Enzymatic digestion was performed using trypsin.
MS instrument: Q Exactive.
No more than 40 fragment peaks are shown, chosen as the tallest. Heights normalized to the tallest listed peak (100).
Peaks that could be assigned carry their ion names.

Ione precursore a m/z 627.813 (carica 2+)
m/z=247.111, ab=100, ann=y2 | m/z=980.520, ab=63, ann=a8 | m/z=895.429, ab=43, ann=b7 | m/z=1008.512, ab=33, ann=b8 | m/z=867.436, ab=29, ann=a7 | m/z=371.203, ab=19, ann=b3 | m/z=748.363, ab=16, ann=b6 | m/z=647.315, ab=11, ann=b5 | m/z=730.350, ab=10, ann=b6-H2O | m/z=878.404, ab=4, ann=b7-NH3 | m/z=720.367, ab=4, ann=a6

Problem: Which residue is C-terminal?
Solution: Methionine (M)

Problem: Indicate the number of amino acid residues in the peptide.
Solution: It contains 10 residues.

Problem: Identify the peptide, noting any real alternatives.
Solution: RVDFETFLPM - high

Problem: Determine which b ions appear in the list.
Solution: b3, b5, b6, b7 and b8.

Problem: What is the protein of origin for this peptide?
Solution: Myosin light chain 6B (Myl6b, Q8CI43), residues 120 to 129.

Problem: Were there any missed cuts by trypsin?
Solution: 1, located after R1.

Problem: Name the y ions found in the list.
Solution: y2.